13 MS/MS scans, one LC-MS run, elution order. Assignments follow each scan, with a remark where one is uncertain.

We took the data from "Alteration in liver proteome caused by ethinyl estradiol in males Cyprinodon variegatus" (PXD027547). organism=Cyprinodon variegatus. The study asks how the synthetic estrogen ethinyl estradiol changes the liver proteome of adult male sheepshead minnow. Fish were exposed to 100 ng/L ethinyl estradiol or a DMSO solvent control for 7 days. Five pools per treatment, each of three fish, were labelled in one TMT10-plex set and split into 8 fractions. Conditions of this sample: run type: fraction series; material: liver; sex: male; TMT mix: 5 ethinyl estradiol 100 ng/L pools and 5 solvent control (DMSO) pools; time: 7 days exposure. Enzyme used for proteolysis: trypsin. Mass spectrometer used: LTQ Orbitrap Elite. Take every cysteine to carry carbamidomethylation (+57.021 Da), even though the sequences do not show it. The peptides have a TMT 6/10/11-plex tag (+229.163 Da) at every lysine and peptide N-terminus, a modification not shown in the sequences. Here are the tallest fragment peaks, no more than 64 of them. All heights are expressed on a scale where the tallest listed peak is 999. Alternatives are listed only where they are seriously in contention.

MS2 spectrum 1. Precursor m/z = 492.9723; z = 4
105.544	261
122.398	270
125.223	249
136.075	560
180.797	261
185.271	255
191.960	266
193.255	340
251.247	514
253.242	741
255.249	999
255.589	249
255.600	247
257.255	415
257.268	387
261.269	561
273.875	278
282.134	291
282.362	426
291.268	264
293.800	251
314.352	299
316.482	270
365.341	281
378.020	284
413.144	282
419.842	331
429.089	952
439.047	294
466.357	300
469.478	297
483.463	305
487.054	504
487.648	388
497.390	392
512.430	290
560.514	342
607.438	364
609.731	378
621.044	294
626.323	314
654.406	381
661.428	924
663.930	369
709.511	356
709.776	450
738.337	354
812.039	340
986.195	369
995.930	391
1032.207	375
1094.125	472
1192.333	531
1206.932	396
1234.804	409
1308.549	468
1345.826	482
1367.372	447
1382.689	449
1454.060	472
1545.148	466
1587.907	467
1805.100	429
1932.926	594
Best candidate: no reliable match
Observed mass: 1967.860 Da

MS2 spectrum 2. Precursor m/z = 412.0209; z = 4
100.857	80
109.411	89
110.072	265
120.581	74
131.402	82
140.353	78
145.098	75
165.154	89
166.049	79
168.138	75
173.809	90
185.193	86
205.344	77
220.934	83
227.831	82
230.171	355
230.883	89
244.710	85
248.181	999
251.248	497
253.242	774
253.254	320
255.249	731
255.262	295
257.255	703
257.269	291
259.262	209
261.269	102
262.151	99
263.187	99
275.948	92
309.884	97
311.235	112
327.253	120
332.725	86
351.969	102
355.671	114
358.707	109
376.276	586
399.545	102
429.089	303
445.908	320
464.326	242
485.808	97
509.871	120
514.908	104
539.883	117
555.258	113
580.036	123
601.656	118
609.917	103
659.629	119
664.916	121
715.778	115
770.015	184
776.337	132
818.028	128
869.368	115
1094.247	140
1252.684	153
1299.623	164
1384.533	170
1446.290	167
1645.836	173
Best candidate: no confident match
Observed mass: 1644.054 Da

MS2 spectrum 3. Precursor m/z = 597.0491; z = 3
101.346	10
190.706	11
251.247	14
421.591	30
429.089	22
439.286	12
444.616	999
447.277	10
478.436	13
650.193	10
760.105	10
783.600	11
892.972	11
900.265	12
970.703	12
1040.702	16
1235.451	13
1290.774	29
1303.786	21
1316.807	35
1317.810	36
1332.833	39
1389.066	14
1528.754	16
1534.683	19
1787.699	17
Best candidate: not identified
Observed mass: 1788.125 Da

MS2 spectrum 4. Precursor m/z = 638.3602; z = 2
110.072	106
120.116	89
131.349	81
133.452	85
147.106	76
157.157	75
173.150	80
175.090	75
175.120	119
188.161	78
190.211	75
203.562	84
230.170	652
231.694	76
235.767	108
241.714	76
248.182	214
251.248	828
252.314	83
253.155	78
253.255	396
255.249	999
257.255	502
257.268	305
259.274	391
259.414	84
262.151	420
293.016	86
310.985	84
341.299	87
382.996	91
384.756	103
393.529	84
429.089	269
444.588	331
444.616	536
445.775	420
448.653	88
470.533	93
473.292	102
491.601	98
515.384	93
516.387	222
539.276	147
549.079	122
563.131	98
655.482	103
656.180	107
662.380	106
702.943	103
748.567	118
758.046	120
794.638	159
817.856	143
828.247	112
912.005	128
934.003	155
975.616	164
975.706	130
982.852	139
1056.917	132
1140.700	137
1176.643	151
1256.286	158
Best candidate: no confident match
Observed mass: 1274.706 Da

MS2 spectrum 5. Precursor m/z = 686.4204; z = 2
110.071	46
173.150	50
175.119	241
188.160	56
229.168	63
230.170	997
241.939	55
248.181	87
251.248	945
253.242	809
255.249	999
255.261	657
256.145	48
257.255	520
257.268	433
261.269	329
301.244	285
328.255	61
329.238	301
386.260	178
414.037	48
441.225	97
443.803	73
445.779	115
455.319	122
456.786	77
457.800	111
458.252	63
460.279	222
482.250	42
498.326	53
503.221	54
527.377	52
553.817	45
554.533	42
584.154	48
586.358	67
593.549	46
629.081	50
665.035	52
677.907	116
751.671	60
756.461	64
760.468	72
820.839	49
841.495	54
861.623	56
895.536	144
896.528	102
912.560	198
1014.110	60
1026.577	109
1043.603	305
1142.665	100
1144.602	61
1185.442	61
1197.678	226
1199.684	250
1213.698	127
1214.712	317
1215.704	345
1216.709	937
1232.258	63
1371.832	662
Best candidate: VMPKPWR
Reliability: very low
Observed mass: 1370.826 Da
Peak assignments: 175.119 y1, 230.170 intact tag, 301.244 a1, 329.238 b1, 441.225 y3-NH3, 456.786 y5^2+, 457.800 b4^2+, 458.252 y3, 460.279 b2, 677.907 precursor-NH3^2+, 895.536 y5-NH3, 912.560 y5, 1026.577 y6-NH3, 1043.603 y6, 1371.832 precursor

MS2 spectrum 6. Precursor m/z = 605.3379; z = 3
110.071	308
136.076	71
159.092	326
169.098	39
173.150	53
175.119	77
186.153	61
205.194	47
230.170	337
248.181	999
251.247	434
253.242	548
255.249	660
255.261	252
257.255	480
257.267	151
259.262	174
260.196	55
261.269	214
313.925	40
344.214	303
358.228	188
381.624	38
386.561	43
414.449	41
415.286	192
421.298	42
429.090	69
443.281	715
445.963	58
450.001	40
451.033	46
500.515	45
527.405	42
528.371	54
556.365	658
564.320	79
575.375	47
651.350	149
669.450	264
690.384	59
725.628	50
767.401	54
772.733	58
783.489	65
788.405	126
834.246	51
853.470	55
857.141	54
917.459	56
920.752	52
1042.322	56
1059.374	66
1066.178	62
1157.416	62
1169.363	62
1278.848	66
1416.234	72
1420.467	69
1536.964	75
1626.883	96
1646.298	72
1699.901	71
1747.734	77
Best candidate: none found
Observed mass: 1812.992 Da

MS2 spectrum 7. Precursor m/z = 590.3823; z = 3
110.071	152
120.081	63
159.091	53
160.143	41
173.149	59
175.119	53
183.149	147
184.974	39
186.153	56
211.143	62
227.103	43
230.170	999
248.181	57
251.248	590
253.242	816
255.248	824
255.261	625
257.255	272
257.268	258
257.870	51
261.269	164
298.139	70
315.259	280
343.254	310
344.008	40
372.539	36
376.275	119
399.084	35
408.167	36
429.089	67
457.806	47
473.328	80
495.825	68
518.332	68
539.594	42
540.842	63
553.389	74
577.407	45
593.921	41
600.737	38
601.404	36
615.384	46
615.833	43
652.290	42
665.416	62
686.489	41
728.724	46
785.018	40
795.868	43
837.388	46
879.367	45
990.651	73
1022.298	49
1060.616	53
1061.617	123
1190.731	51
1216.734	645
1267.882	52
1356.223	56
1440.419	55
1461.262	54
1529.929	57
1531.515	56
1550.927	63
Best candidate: IPLPEAWKK
Reliability: low
Observed mass: 1768.125 Da
Peak assignments: 159.091 W immonium, 230.170 intact tag, 315.259 a1, 343.254 b1, 376.275 y1, 495.825 y4^2+, 553.389 b3, 665.416 y7^2+, 990.651 y4, 1216.734 y6

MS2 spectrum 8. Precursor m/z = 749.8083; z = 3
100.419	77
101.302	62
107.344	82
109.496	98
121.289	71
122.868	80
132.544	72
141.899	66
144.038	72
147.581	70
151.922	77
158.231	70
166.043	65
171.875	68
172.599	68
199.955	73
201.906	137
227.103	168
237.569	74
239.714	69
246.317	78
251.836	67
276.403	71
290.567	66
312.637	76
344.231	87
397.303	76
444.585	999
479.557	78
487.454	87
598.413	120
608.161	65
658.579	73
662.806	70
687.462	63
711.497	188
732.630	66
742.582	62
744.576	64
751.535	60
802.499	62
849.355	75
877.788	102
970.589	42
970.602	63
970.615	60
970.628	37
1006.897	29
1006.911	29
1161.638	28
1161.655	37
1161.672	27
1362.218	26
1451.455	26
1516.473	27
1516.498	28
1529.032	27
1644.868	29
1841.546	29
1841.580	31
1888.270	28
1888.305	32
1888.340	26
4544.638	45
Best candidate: LAALLPEAVVAPSVPTLK
Reliability: low
Observed mass: 2246.403 Da
Peak assignments: 344.231 y4^2+, 598.413 b4, 687.462 y4, 711.497 b5, 970.615 y7

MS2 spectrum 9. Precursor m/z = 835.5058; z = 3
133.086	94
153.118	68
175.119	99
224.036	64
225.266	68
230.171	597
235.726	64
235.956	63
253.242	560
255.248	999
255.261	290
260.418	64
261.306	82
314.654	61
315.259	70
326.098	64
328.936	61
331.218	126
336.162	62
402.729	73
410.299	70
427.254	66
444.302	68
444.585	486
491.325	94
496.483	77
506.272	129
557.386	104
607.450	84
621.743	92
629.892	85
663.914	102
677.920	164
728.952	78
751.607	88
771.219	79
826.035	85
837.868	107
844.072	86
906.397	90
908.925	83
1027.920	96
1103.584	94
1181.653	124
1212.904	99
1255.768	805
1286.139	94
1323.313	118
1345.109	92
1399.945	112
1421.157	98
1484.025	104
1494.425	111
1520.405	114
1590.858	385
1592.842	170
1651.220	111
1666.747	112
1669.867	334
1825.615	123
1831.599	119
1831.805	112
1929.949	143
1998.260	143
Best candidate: TILKPEDVVVSVFIPFSR
Reliability: moderate
Observed mass: 2503.496 Da
Peak assignments: 175.119 y1, 230.171 intact tag, 331.218 b1, 444.302 b2, 506.272 y4, 557.386 b3, 677.920 b8^2+, 1255.768 b7, 1590.858 y14

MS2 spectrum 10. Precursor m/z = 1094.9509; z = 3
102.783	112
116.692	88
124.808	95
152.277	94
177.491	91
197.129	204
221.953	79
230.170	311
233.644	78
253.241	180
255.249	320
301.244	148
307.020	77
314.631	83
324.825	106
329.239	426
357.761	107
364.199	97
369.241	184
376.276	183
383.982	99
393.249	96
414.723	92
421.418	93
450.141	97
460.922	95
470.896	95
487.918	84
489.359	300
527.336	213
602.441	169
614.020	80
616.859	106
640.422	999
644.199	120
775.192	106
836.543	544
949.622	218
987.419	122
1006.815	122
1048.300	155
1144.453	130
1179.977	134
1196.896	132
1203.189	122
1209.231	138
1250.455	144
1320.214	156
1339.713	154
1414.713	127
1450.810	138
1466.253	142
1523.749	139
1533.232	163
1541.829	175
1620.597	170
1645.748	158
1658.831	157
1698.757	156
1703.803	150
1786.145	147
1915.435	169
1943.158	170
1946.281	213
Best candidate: VPTLPVITFNVGGQTYSLTGDQYILK
Reliability: high
Chemical formula: C147[13C]8H246N32[15N]2O43; Monoisotopic mass: 3281.8317 Da; Bonds covered: 8 of 25; Observed mass: 3281.831 Da
Peak assignments: 230.170 intact tag, 301.244 a1, 329.239 b1, 376.276 y1, 489.359 y2, 527.336 b3, 602.441 y3, 640.422 b4, 836.543 b6, 949.622 b7

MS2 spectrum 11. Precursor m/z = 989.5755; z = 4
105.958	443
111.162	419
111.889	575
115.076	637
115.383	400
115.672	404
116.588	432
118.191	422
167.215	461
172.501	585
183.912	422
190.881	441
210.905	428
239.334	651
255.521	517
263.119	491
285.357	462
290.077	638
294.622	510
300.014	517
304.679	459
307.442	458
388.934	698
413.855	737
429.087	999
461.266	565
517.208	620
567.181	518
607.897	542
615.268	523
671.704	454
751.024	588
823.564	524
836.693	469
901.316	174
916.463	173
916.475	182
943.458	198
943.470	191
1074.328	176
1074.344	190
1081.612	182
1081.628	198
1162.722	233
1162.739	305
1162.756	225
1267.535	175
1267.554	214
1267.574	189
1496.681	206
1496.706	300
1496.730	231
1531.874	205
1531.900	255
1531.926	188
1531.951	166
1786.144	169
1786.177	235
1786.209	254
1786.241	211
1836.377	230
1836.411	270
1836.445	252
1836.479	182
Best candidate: unidentified
Observed mass: 3954.273 Da

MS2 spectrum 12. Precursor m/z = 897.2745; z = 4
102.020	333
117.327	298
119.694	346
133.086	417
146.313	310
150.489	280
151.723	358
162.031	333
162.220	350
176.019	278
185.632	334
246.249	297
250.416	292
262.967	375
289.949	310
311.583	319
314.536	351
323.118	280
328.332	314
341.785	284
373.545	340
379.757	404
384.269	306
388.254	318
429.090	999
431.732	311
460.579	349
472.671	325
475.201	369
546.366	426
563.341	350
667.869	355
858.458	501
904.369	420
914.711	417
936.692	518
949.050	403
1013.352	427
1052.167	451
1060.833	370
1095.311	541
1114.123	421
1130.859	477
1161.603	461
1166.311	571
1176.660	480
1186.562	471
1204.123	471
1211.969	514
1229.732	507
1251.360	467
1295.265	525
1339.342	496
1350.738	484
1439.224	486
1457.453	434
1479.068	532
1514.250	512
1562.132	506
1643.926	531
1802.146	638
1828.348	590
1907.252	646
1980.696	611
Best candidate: unidentified
Observed mass: 3585.069 Da

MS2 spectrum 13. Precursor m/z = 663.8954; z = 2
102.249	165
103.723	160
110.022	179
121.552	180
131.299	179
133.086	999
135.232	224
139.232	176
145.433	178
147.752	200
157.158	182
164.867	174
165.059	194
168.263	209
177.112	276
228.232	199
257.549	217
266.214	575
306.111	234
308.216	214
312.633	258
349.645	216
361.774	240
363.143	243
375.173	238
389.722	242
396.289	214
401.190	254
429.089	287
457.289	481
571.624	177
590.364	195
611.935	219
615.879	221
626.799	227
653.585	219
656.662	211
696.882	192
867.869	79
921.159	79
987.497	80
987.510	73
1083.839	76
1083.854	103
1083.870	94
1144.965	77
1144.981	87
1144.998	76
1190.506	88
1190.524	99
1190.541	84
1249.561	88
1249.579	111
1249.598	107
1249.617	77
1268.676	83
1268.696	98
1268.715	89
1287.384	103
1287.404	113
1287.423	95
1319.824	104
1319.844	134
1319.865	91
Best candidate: unassigned
Observed mass: 1325.776 Da